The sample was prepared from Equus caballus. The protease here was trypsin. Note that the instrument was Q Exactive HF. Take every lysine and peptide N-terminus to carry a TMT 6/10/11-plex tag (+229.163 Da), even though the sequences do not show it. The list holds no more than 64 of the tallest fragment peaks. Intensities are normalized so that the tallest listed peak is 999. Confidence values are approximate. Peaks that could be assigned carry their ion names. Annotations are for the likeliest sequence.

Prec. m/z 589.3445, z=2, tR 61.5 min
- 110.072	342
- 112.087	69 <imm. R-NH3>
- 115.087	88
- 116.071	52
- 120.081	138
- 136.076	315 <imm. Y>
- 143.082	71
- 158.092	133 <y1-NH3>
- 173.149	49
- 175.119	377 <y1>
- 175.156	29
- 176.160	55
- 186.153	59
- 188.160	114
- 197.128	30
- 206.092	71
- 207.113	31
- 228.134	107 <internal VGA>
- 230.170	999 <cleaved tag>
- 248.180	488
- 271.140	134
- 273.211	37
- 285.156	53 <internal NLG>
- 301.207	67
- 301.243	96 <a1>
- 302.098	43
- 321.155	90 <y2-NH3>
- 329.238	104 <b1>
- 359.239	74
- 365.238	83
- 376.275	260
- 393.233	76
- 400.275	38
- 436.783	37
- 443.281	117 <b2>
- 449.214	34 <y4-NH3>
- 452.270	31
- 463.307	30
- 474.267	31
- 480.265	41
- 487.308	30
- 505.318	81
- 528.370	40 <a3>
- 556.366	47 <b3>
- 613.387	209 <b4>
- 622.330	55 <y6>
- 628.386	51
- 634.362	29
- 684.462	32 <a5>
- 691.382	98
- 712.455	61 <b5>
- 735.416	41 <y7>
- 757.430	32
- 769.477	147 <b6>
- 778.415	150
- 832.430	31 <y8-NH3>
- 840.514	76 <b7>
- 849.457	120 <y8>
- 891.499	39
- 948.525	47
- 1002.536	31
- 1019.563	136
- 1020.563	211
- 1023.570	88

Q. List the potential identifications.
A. VNLGVGAYR, very strong

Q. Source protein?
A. Aspartate aminotransferase, cytoplasmic (GOT1, P08906), residues 34 to 42; number of other genes with the same peptide: 1.

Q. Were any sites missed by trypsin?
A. Zero.

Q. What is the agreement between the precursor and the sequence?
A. theoretical_mz=589.3482; error=-6.2 ppm.

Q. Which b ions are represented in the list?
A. b1, b2, b3, b4, b5, b6 and b7.